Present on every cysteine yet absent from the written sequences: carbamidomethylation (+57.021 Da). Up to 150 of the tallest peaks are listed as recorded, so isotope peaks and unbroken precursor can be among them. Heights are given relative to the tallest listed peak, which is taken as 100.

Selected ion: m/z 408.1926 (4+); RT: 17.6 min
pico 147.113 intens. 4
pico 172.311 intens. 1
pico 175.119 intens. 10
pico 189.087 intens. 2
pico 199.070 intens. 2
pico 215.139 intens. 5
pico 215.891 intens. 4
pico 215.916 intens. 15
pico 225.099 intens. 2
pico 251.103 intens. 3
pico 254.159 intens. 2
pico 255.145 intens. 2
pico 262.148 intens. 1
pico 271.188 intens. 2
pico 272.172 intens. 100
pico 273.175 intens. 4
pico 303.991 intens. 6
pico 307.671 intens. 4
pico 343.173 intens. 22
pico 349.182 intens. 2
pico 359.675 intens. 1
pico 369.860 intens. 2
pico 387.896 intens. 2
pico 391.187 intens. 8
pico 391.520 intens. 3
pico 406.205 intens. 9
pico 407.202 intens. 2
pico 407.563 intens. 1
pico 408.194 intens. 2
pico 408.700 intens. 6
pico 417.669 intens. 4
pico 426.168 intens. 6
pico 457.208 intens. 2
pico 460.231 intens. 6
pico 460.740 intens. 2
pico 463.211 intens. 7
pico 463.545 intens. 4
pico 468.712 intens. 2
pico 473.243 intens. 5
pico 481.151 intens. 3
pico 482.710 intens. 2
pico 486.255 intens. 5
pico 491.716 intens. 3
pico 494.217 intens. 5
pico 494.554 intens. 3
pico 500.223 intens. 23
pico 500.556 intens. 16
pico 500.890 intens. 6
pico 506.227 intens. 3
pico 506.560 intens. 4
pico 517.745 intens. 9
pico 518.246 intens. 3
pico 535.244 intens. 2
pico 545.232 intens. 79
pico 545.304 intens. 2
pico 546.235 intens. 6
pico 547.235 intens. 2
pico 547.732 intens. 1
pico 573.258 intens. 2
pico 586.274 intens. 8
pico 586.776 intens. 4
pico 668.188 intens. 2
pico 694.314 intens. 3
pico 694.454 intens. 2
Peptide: LESEHDRDLEGSSR
Confidence: almost certain
PTMs: none; Theoretical neutral mass: 1628.7390 Da; Share of listed intensity explained: 21%; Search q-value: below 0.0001; Species: Bos taurus; Measured neutral mass: 1628.741 Da; Stretches of unproven order: S3-E4, R7-D8
Fragment ions: y1+ at 175.119, a2+ at 215.139, y2+ at 262.148, y3+ at 349.182, y10+++ at 391.187, y10+++ 13C at 391.520, y4+ at 406.205, p++++ at 408.194, y8++ at 460.231, y12+++ at 463.211, y12+++ 13C at 463.545, b8-H2O++ at 482.710, b8++ at 491.716, y13+++ at 506.227, y13+++ 13C at 506.560, y9++ at 517.745, y9++ 13C at 518.246, y5+ at 535.244, y10++ at 586.274, y10++ 13C at 586.776, y12++ at 694.314

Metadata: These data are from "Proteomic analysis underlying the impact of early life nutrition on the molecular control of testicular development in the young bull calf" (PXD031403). The analysed material came from Bos taurus. Conditions of this sample: material: testes parenchyma. Proteins were cut into peptides with trypsin. Measured on Q Exactive (HCD).